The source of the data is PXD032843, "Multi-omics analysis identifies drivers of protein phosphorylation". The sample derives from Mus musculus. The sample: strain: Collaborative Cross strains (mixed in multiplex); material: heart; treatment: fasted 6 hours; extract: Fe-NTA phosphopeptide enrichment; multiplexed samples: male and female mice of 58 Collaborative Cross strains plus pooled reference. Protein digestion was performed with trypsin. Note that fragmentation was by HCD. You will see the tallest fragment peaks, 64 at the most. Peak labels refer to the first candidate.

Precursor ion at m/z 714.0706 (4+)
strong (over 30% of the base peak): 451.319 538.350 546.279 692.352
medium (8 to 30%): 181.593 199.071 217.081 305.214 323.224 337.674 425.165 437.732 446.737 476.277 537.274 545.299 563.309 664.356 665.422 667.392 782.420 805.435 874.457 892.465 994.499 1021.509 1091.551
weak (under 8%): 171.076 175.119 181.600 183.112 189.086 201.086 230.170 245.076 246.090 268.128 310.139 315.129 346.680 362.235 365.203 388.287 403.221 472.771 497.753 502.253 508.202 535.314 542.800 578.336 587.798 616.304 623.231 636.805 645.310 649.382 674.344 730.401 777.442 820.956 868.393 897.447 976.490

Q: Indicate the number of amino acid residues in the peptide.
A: 20 residues long.

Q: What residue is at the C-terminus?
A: Lysine, symbol K.

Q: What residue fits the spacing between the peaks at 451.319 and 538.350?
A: Gap: 87.031 | Match: serine (S) | Residue mass: 87.032

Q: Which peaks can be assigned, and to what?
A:
| m/z | ion |
|---|---|
| 451.319 | y1 +K[TMTpro] |
| 538.350 | y2 +S |
| 667.392 | y3 +E |
| 782.420 | y4 +D |
| 897.447 | y5 +D |
| 994.499 | y6 +P |
| 497.753 | y6^2 |
| 1091.551 | y7 +P |
| 546.279 | y7^2 |
| 362.235 | b1 +[TMTpro]-G |
| 476.277 | b2 +N |
| 563.309 | b3 +S |
| 692.352 | b4 +E |
| 805.435 | b5 +L |
| 892.465 | b6 +S |
| 1021.509 | b7 +E |
| 649.382 | y3-H2O |
| 976.490 | y6-H2O |
| 537.274 | y7-H2O^2 |
| 587.798 | y8-H3PO4^2 |
| 645.310 | y9-H3PO4^2 |
| 545.299 | b3-H2O |
| 674.344 | b4-H2O |
| 874.457 | b6-H2O |
| 535.314 | a3 |
| 664.356 | a4 |
| 777.442 | a5 |
| 189.086 | internal SE-CO |
| 199.071 | internal SE-H2O |
| 201.086 | internal EA |
| 217.081 | internal SE |
| 245.076 | internal DE |
| 246.090 | internal NM |
| 310.139 | internal PPD |
| 315.129 | internal AEN |
| 425.165 | internal PPDD |
| 305.214 | cleaved tag |

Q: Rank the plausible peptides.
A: [TMTpro]-GNSELSEAENMDT[Phospho]PPDDESK[TMTpro]
Chance of being right: 99%

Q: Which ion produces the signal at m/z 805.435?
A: The peak at m/z 805.435 belongs to b5, i.e. the first 5 residues (GNSEL), charge 1+.

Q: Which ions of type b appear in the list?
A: b1, b2, b3, b4, b5, b6 and b7.

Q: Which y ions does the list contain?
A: y1, y2, y3, y4, y5, y6 and y7.

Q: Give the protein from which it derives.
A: Interleukin enhancer-binding factor 3 (Ilf3, Q9Z1X4), residues 55 to 74.